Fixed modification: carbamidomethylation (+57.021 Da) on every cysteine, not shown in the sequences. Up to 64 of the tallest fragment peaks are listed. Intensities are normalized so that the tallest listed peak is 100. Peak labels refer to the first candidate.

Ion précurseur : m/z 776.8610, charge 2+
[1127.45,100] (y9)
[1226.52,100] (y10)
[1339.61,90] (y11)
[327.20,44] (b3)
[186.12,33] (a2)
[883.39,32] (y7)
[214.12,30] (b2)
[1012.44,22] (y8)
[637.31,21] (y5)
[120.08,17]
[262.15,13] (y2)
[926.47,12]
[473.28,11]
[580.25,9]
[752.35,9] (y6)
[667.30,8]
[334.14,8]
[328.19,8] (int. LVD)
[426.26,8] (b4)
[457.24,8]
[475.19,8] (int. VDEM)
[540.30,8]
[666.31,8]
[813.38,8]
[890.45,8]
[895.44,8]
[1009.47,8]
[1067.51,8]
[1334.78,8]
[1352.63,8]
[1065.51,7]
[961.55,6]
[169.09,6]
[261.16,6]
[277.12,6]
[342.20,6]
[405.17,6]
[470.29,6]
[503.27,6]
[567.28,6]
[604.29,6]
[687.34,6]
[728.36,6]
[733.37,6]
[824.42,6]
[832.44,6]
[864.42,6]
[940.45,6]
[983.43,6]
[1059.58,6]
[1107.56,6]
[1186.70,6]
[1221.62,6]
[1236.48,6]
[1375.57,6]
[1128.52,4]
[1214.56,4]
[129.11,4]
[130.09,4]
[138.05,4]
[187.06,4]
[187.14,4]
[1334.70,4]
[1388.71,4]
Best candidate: NVLVDEMDMMLSR - 99%
PTMs: none; Precursor error: -1.3 ppm; Explained intensity: 62%; Precursor neutral mass: 1551.707 Da; Residues the ladder does not order: N1-V2, M9-L11, S12-R13

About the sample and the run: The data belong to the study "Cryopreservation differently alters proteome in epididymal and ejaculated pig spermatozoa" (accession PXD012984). Origin (species): Sus scrofa domesticus. enzyme=trypsin. Run on TripleTOF 5600.